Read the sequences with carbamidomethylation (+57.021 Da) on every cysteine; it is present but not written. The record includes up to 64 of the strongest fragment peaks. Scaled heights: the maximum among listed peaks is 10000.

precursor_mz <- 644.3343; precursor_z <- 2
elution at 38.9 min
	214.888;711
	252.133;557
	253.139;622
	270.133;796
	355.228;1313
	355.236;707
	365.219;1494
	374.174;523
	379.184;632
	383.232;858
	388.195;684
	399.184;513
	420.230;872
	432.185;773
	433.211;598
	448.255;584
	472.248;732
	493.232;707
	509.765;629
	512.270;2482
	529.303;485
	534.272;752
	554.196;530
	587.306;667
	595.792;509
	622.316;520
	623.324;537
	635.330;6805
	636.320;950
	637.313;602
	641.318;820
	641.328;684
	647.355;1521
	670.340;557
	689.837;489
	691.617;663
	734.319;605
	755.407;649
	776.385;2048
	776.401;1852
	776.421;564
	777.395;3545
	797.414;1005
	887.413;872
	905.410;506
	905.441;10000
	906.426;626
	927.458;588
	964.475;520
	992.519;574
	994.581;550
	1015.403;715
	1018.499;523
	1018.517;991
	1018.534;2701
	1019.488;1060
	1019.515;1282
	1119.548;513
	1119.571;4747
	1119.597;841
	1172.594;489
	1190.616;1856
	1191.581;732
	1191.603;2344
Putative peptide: PATIEEINAAMK
Match confidence: high
Other contenders: none close
Modifications: none
Calculated mass: 1286.6540 Da
Precursor mass error: +0.0 ppm
Share of listed intensity explained: 50%
Bonds covered: 8 of 11
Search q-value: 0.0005
Neutral mass: 1286.654 Da
Annotation: 252.133: b3-H2O | 355.236: a4 | 365.219: b4-H2O | 383.232: b4 | 420.230: y4 | 509.765: y9²⁺ | 512.270: b5 | 534.272: y5 | 587.306: y11-NH3²⁺ | 635.330: parent-H2O²⁺ | 641.318: b6 | 647.355: y6 | 776.401: y7 | 905.441: y8 | 992.519: b10-H2O | 1018.517: y9 | 1119.571: y10 | 1172.594: y11-H2O | 1190.616: y11

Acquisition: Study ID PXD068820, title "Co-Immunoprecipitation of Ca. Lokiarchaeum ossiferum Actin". Sample species: Candidatus Lokiarchaeum ossiferum. Sample conditions: material: formaldehyde-crosslinked cell lysate; treatment: anti-Lokiactin antibody pull-down; extract: immunoprecipitation, on-bead digest. Cleaved with trypsin. MS instrument: timsTOF HT.